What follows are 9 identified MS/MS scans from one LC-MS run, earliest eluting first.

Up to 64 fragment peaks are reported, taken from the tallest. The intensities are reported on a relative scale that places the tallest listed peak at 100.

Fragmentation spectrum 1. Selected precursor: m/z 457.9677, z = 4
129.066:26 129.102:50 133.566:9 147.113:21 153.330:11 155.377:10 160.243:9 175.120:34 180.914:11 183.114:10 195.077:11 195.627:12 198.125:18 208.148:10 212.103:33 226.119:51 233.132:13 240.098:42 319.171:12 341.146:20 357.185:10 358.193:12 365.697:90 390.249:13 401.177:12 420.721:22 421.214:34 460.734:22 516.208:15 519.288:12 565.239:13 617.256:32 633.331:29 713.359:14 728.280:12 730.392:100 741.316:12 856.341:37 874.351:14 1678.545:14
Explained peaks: {"175.120": "y1", "390.249": "y3", "195.627": "y3^2", "519.288": "y4", "633.331": "y5", "730.392": "y6", "365.697": "y6^2", "319.171": "y8^3", "874.351": "b7", "713.359": "y6-NH3", "357.185": "y6-NH3^2", "420.721": "y7-H2O^2", "421.214": "y7-NH3^2", "240.098": "b2-H2O", "341.146": "b3-H2O", "741.316": "b6-H2O", "856.341": "b7-H2O", "198.125": "int. PQ-CO", "212.103": "int. PN", "226.119": "int. PQ", "401.177": "int. RED", "516.208": "int. REDD"}
Top hit: EQTREDDPQPNESKR (90%)

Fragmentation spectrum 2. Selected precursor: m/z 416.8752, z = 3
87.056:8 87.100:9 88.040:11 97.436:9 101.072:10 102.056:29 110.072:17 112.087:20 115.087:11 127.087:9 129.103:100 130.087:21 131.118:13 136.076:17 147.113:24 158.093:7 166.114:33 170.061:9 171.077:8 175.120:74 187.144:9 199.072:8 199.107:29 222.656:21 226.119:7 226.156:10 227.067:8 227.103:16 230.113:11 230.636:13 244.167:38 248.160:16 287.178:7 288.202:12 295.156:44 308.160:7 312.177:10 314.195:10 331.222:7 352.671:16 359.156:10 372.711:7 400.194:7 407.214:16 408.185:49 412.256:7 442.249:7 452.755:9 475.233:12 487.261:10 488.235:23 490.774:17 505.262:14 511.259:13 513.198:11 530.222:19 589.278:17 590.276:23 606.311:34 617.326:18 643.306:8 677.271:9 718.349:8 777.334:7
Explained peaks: {"147.113": "y1", "248.160": "y2", "505.262": "y4", "606.311": "y5", "359.156": "b3", "530.222": "b5", "643.306": "b6", "129.103": "y1-H2O", "130.087": "y1-NH3", "488.235": "y4-NH3", "589.278": "y5-NH3", "226.119": "b2-H2O", "227.103": "b2-NH3", "171.077": "b3-H2O^2", "513.198": "b5-NH3", "88.040": "a1", "87.056": "Imm-N", "101.072": "Imm-Q", "102.056": "Imm-E"}
Top hit: DKDGNITQETK (99%)

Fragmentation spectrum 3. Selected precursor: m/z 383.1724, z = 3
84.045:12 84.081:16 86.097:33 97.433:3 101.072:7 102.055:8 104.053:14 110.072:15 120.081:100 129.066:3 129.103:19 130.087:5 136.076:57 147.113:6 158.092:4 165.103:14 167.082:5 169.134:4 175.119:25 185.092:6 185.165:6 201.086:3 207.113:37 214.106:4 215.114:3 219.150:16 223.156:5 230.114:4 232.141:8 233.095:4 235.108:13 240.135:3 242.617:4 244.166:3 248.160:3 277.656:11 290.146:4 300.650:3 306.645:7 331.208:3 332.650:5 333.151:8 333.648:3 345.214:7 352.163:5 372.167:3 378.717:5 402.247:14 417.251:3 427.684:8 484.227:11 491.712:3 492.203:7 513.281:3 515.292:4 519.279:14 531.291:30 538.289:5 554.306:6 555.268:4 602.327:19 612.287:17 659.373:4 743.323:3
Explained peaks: {"175.119": "y1", "290.146": "y2", "214.106": "y3^2", "484.227": "y4", "242.617": "y4^2", "555.268": "y5", "612.287": "y6", "306.645": "y6^2", "743.323": "y7", "372.167": "y7^2", "158.092": "y1-NH3", "427.684": "y8-H2O^2", "491.712": "y9-H2O^2", "492.203": "y9-NH3^2", "84.045": "Imm-E-H2O", "101.072": "Imm-Q", "102.055": "Imm-E", "104.053": "Imm-M", "110.072": "Imm-H", "120.081": "Imm-F"}
Top hit: FQEMGAGHDR (99%)

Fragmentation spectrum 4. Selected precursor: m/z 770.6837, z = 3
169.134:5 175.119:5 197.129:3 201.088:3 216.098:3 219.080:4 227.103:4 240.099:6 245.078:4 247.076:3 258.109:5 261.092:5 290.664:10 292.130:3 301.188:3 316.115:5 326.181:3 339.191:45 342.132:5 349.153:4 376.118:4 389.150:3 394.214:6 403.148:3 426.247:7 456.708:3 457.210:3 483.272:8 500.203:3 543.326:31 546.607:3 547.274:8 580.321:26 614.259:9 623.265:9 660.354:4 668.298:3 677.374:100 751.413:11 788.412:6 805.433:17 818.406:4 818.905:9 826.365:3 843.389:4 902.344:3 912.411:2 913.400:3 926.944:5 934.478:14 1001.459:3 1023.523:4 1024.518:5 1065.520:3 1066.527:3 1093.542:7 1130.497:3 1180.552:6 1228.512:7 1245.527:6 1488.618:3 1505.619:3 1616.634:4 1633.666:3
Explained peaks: {"175.119": "y1", "426.247": "y4", "483.272": "y5", "580.321": "y6", "290.664": "y6^2", "677.374": "y7", "339.191": "y7^2", "805.433": "y8", "934.478": "y9", "1065.520": "y10", "1180.552": "y11", "216.098": "b2", "843.389": "b8", "1001.459": "b10", "1130.497": "b11", "1245.527": "b12", "623.265": "b12^2", "1505.619": "b14", "1633.666": "b15", "660.354": "y7-NH3", "788.412": "y8-NH3", "326.181": "b3-H2O", "668.298": "b6-NH3", "826.365": "b8-NH3", "912.411": "b9-H2O", "913.400": "b9-NH3", "456.708": "b9-H2O^2", "1228.512": "b12-NH3", "614.259": "b12-H2O^2", "1616.634": "b15-NH3", "201.088": "int. AE", "219.080": "int. DM-CO", "227.103": "int. PE", "240.099": "int. EQ-H2O", "245.078": "int. ED", "247.076": "int. DM", "258.109": "int. EQ", "261.092": "int. ME", "316.115": "int. AED", "342.132": "int. PED", "376.118": "int. EDM", "389.150": "int. MEQ", "403.148": "int. EDSA", "500.203": "int. PEDSA", "457.210": "b9-H2O^2 isotope", "1066.527": "y10 isotope"}
Top hit: QSKPEDSASAEDMEQPPGPGPR (99%)

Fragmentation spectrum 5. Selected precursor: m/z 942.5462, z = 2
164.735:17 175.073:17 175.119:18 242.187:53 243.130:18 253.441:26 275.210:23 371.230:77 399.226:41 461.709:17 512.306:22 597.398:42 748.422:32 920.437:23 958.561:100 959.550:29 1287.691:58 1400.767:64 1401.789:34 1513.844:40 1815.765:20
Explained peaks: {"275.210": "y2", "748.422": "y7", "958.561": "y9", "1287.691": "y12", "1400.767": "y13", "242.187": "b2", "371.230": "b3", "597.398": "b5", "175.073": "int. SS"}
Top hit: LKEIINNTPLGSSELKK (90%)

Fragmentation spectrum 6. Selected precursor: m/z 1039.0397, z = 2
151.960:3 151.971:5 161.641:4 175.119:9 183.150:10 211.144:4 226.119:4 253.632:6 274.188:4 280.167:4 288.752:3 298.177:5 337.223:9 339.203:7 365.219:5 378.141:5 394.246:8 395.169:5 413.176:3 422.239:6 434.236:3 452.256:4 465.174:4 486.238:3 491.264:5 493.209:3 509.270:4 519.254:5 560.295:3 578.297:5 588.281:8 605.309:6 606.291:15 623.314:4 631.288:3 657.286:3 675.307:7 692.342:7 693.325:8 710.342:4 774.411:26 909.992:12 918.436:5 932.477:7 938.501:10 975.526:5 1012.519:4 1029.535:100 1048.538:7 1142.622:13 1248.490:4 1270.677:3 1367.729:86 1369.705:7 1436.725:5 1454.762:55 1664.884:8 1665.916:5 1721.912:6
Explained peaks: {"175.119": "y1", "274.188": "y2", "774.411": "y7", "932.477": "y9", "1029.535": "y10", "1142.622": "y11", "1270.677": "y12", "1367.729": "y13", "1454.762": "y14", "1664.884": "y16", "1721.912": "y17", "909.992": "y18^2", "938.501": "y19^2", "413.176": "b5", "623.314": "b7", "710.342": "b8", "1048.538": "b11", "1012.519": "y10-NH3", "395.169": "b5-H2O", "493.209": "b6-NH3", "605.309": "b7-H2O", "606.291": "b7-NH3", "692.342": "b8-H2O", "693.325": "b8-NH3", "918.436": "b10-NH3", "183.150": "int. PI-CO", "211.144": "int. PI", "226.119": "int. PQ", "280.167": "int. PIS-H2O", "298.177": "int. PIS", "339.203": "int. PQL", "365.219": "int. PGPI"}
Top hit: SNGPGPISPQLPGTPSSQTVR (99%)

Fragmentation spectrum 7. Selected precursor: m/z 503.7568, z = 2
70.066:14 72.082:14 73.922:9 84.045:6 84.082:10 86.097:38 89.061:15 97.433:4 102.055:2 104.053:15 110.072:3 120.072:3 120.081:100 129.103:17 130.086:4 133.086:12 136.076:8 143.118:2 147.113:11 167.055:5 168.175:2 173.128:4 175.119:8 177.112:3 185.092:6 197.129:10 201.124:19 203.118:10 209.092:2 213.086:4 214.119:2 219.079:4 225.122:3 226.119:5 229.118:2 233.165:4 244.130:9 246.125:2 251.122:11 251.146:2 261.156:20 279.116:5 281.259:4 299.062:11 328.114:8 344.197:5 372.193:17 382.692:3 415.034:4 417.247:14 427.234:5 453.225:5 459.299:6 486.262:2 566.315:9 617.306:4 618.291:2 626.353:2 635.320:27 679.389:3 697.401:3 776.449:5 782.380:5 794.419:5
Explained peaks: {"175.119": "y1", "453.225": "y3", "566.315": "y4", "679.389": "y5", "794.419": "y6", "213.086": "b2", "328.114": "b3", "185.092": "a2", "70.066": "Imm-P", "86.097": "Imm-L/I", "104.053": "Imm-M", "120.081": "Imm-F"}
Top hit: DPDILFMR (99%)

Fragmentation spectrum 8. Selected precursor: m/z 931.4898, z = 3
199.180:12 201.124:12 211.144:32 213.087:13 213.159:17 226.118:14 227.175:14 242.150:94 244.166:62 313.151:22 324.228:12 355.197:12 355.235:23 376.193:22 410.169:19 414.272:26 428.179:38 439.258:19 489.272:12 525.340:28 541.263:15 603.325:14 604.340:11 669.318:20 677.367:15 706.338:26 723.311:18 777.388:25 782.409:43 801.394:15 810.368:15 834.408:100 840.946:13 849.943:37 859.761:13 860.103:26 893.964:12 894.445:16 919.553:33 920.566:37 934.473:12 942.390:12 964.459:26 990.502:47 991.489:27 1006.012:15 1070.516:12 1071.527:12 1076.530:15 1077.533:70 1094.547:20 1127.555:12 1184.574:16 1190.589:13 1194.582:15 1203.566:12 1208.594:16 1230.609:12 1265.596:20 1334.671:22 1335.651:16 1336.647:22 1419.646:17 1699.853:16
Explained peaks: {"376.193": "y3", "489.272": "y4", "603.325": "y6", "777.388": "y8", "834.408": "y9", "990.502": "y11", "1077.533": "y12", "1334.671": "y15", "849.943": "y19^2", "1006.012": "y22^2", "242.150": "b2", "355.235": "b3", "782.409": "b7", "1094.547": "b10", "840.946": "y19-H2O^2", "1076.530": "b10-H2O", "1230.609": "b12-H2O", "201.124": "int. SL", "211.144": "int. IP", "213.087": "int. PD", "226.118": "int. QP", "313.151": "int. SQP", "355.197": "int. PLGS", "428.179": "int. PDSQ"}
Top hit: IQIPDSQPQSPGPLGSLSGVGSSGGLSNR (90%)

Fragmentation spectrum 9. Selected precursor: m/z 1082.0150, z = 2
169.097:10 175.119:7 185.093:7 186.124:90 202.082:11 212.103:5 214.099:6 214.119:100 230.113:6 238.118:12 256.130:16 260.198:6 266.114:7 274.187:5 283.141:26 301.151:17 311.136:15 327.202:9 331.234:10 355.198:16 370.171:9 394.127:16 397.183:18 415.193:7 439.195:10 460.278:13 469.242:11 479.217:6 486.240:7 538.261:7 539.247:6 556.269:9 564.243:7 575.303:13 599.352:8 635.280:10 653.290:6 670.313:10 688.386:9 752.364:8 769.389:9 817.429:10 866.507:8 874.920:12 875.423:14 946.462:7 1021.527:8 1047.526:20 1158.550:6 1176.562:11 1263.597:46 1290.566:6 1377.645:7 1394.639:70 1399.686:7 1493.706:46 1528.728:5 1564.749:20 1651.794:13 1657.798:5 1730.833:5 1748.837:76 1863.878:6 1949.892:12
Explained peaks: {"260.198": "y2", "331.234": "y3", "460.278": "y4", "575.303": "y5", "688.386": "y6", "817.429": "y7", "946.462": "y8", "1047.526": "y9", "1176.562": "y10", "1263.597": "y11", "1394.639": "y12", "1493.706": "y13", "1564.749": "y14", "1651.794": "y15", "1748.837": "y16", "874.920": "y16^2", "1949.892": "y18", "214.119": "b2", "301.151": "b3", "415.193": "b4", "670.313": "b7", "769.389": "b8", "1158.550": "y10-H2O", "1730.833": "y16-H2O", "283.141": "b3-H2O", "397.183": "b4-H2O", "653.290": "b7-NH3", "752.364": "b8-NH3", "186.124": "a2", "185.093": "int. PS", "202.082": "int. SN", "212.103": "int. NP", "238.118": "int. PSA-H2O", "256.130": "int. PSA", "355.198": "int. PSAV", "370.171": "int. NPSA", "486.240": "int. PSAVM", "875.423": "y16^2 isotope"}
Top hit: NVSNPSAVMSETEEIDEALK (99%)
Looks chimeric with: YDDIEETNYFQQASELAK, charge 2, m/z 1082.49; its peaks: b3 394.127, y9 1021.527, y12 1399.686, y13 1528.728

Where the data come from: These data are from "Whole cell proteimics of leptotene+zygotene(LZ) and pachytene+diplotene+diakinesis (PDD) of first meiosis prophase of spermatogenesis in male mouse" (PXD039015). The specimen is from Mus musculus. Proteolysis: trypsin. Precursors were fragmented using HCD; instrument: Q Exactive Plus.